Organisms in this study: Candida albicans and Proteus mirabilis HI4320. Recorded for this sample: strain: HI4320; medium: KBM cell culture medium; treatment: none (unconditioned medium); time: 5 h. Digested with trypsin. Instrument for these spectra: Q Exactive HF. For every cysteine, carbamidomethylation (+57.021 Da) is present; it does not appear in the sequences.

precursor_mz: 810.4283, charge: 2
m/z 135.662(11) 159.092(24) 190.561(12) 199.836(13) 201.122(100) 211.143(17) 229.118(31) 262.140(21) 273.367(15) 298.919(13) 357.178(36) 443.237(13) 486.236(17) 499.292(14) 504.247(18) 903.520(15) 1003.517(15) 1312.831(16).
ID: DIQFITPLMWLDK 0.90
Molecular formula: C77H118N16O20S; Precursor error: -0.5 ppm; Share of listed intensity explained: 73%; Bonds covered: 5 of 12; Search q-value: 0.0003; Protein: 7-cyano-7-deazaguanine synthase (queC, B4EU60); Observed mass: 1618.842 Da; Order not fixed by the main ion series: D1-I2, T6-L11, D12-K13
Peak annotations:
m/z 135.662(11)(?) 159.092(24)(imm W) 190.561(12)(?) 199.836(13)(?) 201.122(100)(a2) 211.143(17)(int(PL)) 229.118(31)(b2) 262.140(21)(y2) 273.367(15)(?) 298.919(13)(?) 357.178(36)(b3) 443.237(13)(y7-NH3(2+)) 486.236(17)(b4-H2O) 499.292(14)(?) 504.247(18)(b4) 903.520(15)(?) 1003.517(15)(y8) 1312.831(16)(?).